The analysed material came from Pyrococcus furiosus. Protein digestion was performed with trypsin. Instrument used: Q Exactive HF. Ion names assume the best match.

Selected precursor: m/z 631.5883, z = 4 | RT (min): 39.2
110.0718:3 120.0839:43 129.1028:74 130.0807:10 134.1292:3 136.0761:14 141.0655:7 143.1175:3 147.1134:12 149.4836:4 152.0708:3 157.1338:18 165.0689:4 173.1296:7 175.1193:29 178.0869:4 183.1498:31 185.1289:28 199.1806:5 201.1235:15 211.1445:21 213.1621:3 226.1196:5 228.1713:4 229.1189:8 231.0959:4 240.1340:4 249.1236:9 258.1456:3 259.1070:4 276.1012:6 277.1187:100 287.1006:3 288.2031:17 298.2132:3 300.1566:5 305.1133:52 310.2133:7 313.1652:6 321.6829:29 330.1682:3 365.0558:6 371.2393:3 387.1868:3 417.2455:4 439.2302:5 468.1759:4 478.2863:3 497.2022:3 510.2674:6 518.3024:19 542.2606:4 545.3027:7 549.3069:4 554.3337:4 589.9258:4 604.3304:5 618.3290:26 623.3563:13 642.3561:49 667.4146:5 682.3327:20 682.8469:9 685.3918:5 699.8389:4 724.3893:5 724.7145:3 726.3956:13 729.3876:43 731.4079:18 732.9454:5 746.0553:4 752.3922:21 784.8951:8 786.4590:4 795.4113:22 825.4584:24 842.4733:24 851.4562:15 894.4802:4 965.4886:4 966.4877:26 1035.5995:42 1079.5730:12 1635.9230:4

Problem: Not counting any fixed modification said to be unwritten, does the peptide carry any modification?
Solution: Reportable modification: yes; oxidation on M1 and oxidation on M4.

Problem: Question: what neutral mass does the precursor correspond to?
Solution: (m/z − 1.00728) × 4 = 2522.324 Da.

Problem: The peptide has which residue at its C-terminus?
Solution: Arginine (R)

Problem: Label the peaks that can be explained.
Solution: 175.12: y(1), 288.20: y(2), 417.25: y(3), 545.30: y(4), 642.36: y(5), 321.68: y(5)^2+, 729.39: y(6), 842.47: y(7), 478.29: y(8)^2+, 276.10: b(2), 618.33: b(11)^2+, 682.85: b(12)^2+, 784.90: b(14)^2+, 746.06: b(20)^3+, 313.17: y(5)-NH3^2+, 240.13: internal IGS-H2O, 258.15: internal IGS, 330.17: internal SIE, 387.19: internal GSIE

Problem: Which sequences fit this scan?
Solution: M(+15.99)QSM(+15.99)KKVIGSIEFGILSPQEIR
Chance of being right: 0.99

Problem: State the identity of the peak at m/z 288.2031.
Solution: Ion: y(2). m/z: 288.2031. Corresponds to the last 2 residues (IR), charge 1+.

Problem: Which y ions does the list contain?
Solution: y1, y2, y3, y4, y5, y6, y7 and y8.

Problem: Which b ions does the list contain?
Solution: b2, b11, b12, b14 and b20.

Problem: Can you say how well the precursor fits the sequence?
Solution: +0.2 ppm, based on a calculated m/z of 631.5882.